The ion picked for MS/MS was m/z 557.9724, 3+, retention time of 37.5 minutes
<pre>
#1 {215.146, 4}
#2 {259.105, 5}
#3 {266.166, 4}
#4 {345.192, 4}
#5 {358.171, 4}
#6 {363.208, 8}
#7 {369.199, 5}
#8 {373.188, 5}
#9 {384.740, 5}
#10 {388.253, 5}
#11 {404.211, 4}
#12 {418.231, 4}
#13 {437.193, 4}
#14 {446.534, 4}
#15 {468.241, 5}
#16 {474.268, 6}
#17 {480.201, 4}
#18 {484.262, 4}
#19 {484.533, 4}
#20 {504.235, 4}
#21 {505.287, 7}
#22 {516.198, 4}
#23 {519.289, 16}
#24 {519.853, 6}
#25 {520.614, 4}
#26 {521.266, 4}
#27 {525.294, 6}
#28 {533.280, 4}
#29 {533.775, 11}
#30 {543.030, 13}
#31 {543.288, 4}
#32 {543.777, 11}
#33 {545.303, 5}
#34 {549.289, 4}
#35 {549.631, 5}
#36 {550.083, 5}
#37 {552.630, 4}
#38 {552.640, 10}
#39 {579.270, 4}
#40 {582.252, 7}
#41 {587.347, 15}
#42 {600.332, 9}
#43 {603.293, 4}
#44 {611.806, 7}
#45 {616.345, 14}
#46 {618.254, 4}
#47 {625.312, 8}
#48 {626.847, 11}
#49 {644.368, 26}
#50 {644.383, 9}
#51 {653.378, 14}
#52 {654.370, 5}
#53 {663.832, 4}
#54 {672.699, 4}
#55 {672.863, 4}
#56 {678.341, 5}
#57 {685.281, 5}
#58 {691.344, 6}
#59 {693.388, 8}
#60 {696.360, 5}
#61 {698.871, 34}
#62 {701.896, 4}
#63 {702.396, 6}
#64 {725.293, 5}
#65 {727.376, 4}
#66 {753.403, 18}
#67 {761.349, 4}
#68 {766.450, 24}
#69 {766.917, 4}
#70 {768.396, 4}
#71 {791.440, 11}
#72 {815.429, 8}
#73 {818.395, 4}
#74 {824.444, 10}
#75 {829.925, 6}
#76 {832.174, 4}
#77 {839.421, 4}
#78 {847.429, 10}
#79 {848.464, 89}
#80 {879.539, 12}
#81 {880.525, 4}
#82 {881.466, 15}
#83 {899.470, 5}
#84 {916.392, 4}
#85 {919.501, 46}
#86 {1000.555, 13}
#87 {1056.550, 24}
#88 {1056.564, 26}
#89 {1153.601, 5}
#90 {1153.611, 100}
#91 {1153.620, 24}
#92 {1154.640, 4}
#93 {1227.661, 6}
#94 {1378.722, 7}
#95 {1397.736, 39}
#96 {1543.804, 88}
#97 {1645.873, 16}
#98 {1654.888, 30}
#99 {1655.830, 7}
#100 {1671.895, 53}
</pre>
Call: KFGSVPHAGFGLGLER
Estimated probability: 99%
PTMs: none; Calculated monoisotopic mass: 1670.8893 Da; Precursor mass error: +3.6 ppm; Explained intensity: 51%; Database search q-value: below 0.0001; From protein: Asparagine--tRNA ligase (asnS, A0A3M7TF71); Taxon: Chryseobacterium nematophagum; Neutral mass: 1670.895 Da
Fragment ions:
- 404.211: b8-NH3++
- 474.268: y4
- 519.289: b5
- 543.288: b11++
- 587.347: y5
- 616.345: b6
- 626.847: y12++
- 644.368: y6
- 698.871: y14++
- 753.403: b7
- 791.440: y7
- 824.444: b8
- 848.464: y8
- 881.466: b9
- 919.501: y9
- 1056.564: y10
- 1153.611: y11
- 1378.722: y14-H2O
- 1543.804: y15
- 1671.895: p

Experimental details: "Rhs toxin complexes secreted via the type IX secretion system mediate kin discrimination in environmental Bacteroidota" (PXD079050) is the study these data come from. The sample under study is from Chryseobacterium nematophagum. Sample details: material: culture supernatant (secreted proteins); time: overnight culture; extract: TCA precipitation. Digested with trypsin. Which instrument? timsTOF HT.